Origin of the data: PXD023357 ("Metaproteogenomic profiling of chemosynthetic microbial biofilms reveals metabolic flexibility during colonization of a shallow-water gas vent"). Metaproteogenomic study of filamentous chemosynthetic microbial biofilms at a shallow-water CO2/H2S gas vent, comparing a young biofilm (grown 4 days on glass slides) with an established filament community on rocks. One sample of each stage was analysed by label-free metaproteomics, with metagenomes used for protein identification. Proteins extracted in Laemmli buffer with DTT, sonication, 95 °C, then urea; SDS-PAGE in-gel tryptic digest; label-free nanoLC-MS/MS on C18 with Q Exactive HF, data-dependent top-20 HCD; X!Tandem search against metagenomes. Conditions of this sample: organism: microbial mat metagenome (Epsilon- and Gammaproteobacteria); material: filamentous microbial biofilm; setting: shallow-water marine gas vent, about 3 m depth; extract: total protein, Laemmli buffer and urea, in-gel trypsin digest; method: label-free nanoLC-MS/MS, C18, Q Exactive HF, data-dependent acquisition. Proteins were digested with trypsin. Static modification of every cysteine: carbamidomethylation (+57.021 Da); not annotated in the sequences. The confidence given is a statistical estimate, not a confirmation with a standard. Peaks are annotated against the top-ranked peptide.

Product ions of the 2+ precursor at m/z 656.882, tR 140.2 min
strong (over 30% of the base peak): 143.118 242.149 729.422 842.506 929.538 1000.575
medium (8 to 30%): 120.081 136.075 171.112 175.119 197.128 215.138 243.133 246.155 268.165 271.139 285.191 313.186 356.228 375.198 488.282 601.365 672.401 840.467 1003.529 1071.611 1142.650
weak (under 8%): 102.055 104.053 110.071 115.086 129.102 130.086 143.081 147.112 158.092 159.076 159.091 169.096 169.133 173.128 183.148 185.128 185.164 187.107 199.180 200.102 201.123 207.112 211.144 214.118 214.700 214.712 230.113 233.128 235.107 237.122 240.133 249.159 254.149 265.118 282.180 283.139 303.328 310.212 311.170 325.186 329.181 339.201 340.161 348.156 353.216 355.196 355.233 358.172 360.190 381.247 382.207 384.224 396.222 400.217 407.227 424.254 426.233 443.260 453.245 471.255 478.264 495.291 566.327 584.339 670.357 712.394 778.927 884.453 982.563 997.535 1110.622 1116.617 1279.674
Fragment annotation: 175.119 [y1] | 246.155 [y2] | 375.198 [y3] | 488.282 [y4] | 601.365 [y5] | 672.401 [y6] | 729.422 [y7] | 842.506 [y8] | 929.538 [y9] | 1000.575 [y10] | 1071.611 [y11] | 1142.650 [y12] | 171.112 [b2] | 242.149 [b3] | 313.186 [b4] | 384.224 [b5] | 471.255 [b6] | 584.339 [b7] | 712.394 [b9] | 158.092 [y1-17] | 358.172 [y3-17] | 982.563 [y10-18] | 453.245 [b6-18] | 566.327 [b7-18] | 143.118 [a2] | 285.191 [a4] | 356.228 [a5] | 443.260 [a6] | 115.086 [internal-AA-28] | 143.081 [internal-AA] | 159.076 [internal-AS] | 173.128 [internal-SL-28] | 185.128 [internal-IA] | 201.123 [internal-SL] | 214.118 [internal-AAA] | 230.113 [internal-AAS] | 329.181 [internal-ASLG] | 355.233 [internal-LGAI] | 102.055 [immonium E]
What it could be:
* GIAAASLGAILEAR 99%
Modified residues: none
Formula: C57H101N17O18
Monoisotopic mass: 1311.7510 Da
Matched intensity: 65%
Bonds covered: 12 of 13
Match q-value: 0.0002
Probable second peptide in the scan: IEYALTYIYGIGLHTSR (3+), giving 243.133 [b2] | 670.357 [y6] | 840.467 [y8] | 1003.529 [y9] | 1116.617 [y10] | 1279.674 [y11]